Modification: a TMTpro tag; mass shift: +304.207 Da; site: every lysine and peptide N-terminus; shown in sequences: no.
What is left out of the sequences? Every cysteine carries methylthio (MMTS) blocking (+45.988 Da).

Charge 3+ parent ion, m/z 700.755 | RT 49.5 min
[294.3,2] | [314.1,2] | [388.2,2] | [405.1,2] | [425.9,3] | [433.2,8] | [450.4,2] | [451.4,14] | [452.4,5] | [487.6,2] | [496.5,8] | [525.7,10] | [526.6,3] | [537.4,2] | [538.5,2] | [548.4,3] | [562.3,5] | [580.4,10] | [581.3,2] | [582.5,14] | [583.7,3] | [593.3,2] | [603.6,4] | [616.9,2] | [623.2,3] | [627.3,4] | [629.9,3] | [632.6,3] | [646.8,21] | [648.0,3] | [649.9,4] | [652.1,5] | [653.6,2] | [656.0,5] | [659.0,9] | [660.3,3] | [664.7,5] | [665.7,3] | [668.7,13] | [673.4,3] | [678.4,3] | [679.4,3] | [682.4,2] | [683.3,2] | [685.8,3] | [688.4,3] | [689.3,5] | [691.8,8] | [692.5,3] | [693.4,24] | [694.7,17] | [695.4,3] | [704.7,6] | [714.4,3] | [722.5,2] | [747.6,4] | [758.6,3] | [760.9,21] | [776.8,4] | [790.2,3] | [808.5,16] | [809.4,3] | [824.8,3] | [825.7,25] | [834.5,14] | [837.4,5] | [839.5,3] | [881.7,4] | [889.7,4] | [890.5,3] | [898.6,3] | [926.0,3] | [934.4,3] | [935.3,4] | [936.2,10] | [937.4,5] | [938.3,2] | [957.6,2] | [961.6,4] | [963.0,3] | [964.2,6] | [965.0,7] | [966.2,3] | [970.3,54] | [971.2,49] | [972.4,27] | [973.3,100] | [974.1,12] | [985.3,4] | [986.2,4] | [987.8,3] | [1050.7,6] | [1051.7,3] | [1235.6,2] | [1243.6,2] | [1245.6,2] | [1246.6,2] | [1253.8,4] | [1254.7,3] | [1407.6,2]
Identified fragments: {"y1": 451.4, "y1 isotope": 452.4, "y6(2+) or b4(2+)": 525.7, "y2": 580.4, "y2 isotope": 581.3, "b5(2+)": 582.5, "b6(2+)": 646.8, "y3": 693.4, "b8(2+)": 760.9, "y4": 808.5, "y4 isotope": 809.4, "b9(2+) or y9-H2O(2+)": 825.7, "y9(2+)": 834.5, "y8": 1235.6}
Top hit: QKGQLEDLEK [very strong]
Mods: only the fixed ones
Molecular formula: C74[13C]21H161N17[15N]6O28
Matched intensity: 25%
Backbone bonds with an ion: 7 of 9
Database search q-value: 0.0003
From protein: Girdin (CCDC88A, Q3V6T2)
Location: 1208-1217
Observed mass: 2099.243 Da

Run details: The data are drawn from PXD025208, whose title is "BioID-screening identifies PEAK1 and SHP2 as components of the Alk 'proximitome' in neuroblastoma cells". The sample was taken from Homo sapiens. Streptavidin pull-down of biotinylated proteins, on-bead LysC/trypsin digestion, TMTpro 16-plex labelling, high-pH reversed-phase fractionation into 5 fractions; nanoLC C18 on Orbitrap Fusion Lumos, SPS-MS3 reporter quantitation. Recorded for this sample: strain: neuroblastoma cell line expressing inducible ALK-BirA*; material: cells; extract: streptavidin pull-down of biotinylated proteins. The sample was digested using trypsin. How were the spectra acquired? On Orbitrap Fusion Lumos, using CID. Expect fragment mass errors of up to 0.5 m/z.